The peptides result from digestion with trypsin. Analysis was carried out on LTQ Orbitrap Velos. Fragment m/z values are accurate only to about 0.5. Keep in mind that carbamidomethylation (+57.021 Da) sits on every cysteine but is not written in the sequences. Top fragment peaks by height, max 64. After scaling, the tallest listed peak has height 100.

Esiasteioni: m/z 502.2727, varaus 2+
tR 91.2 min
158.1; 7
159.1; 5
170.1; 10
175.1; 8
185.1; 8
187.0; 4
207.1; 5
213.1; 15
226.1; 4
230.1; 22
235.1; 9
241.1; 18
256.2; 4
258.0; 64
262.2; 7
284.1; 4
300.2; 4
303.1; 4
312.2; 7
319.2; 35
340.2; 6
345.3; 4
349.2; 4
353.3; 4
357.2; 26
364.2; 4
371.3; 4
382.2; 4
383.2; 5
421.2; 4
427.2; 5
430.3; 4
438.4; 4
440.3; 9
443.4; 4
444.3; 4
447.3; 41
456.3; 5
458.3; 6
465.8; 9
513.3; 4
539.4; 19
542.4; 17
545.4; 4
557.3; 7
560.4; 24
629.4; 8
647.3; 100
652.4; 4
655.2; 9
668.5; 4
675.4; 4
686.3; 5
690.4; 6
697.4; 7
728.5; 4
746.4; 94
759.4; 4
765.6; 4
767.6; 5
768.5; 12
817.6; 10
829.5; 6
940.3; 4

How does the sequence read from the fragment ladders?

The precursor, m/z 502.2727 with charge state 2+, has neutral mass 1002.531 Da.

Starting from water plus a proton (19.018), the y series reads from the C-terminus:
y1 175.1: +156.1 = R
y2 262.2: +87.1 = S
y3 319.2: +57.0 = G
y4 447.3: +128.1 = K/Q
y5 560.4: +113.1 = L/I
y6 647.3: +86.9 = S
y7 746.4: +99.1 = V
y8 817.6: +71.2 = A
MH+ exceeds the last y ion by 185.9, corresponding to W

Here is the b series, read from the N-terminus and starting from a proton (1.007):
b2 258.0: +257.0 = a gap (could be A + W, or C(+57.02) + P, or E + K/Q, or R + T, in either order)
b3 357.2: +99.2 = V
b4 444.3: +87.1 = S
b5 557.3: +113.0 = L/I
b? 829.5: +272.2 = unidentified residues
Last b ion to MH+ minus water: 156.0 = R

The peptide WAVSLQGSR is the match, with a theoretical mass of 1002.525 Da. Telling L from I or K from Q takes more than these masses.

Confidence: 99%
Explained peaks: y1 = 175.1 | y2 = 262.2 | y3 = 319.2 | y4 = 447.3 | y5 = 560.4 | y6 = 647.3 | y7 = 746.4 | y8 = 817.6 | b2 = 258.0 | b3 = 357.2 | b4 = 444.3 | b5 = 557.3 | b8 = 829.5 | y1-NH3 = 158.1 | y4-NH3 = 430.3 | y5-H2O = 542.4 | y6-H2O = 629.4 | y7-H2O = 728.5 | b2-NH3 = 241.1 | b5-H2O = 539.4 | a2 = 230.1